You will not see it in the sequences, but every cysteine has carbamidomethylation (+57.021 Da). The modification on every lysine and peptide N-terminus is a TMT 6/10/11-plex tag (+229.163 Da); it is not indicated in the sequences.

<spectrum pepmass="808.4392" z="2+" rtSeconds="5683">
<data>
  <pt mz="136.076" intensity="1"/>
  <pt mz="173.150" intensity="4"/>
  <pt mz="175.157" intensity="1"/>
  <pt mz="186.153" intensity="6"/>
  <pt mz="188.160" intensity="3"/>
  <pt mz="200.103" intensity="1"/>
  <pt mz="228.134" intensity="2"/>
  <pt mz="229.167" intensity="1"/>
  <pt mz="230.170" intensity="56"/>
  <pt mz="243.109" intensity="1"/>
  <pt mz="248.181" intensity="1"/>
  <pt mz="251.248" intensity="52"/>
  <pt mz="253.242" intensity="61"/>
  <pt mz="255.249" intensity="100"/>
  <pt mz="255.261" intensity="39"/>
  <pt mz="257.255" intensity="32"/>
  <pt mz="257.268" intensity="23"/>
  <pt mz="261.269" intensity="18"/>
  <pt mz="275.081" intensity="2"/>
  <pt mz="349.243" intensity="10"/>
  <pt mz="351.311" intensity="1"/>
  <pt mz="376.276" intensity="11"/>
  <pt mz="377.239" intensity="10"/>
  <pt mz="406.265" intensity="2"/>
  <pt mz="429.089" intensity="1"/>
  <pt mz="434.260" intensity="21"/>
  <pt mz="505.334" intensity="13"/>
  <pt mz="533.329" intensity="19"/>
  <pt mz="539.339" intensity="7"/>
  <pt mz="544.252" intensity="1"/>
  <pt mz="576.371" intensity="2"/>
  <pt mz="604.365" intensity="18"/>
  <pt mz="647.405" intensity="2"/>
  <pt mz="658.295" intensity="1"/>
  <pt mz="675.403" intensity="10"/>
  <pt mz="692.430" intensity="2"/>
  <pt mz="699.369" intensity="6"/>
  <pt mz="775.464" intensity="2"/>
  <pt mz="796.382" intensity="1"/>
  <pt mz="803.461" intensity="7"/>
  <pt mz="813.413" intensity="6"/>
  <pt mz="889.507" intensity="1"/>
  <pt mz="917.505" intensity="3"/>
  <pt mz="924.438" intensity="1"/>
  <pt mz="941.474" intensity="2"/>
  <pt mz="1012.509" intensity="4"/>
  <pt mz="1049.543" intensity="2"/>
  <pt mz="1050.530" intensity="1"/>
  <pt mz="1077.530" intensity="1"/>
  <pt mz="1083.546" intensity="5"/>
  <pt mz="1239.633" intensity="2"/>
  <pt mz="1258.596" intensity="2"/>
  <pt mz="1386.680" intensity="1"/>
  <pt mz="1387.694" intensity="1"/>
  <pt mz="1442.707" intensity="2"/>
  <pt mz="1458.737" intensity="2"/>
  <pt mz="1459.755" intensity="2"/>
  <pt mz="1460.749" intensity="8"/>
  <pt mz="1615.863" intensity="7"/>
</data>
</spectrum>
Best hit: FGVAAQNCYK
Probability: 0.99
Modified residues: only the fixed ones
Formula: C67[13C]8H116N16[15N]2O19S
Monoisotopic mass: 1614.8594 Da
Precursor mass error: +2.8 ppm
From protein: Triosephosphate isomerase (A0A3Q2DJX4)
Protein's organism: Cyprinodon variegatus
Precursor neutral mass: 1614.864 Da
Stretches of unproven order: none
Assignments: imm. Y at 136.076 | internal GVA at 228.134 | whole tag at 230.170 | a1 at 349.243 | y1 at 376.276 | b1 at 377.239 | a2 at 406.265 | b2 at 434.260 | a3 at 505.334 | b3 at 533.329 | y2 at 539.339 | a4 at 576.371 | b4 at 604.365 | a5 at 647.405 | b5 at 675.403 | y3 at 699.369 | a6 at 775.464 | y4-17 at 796.382 | b6 at 803.461 | y4 at 813.413 | a7 at 889.507 | b7 at 917.505 | y5-17 at 924.438 | y5 at 941.474 | y6 at 1012.509 | a8 at 1049.543 | b8 at 1077.530 | y7 at 1083.546 | y9 at 1239.633 | precursor at 1615.863

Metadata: Origin (species): Cyprinodon variegatus. Sample conditions: run type: fraction series; material: liver; sex: male; TMT mix: 5 ethinyl estradiol 100 ng/L pools and 5 solvent control (DMSO) pools; time: 7 days exposure. Enzyme: trypsin. Which instrument? LTQ Orbitrap Elite.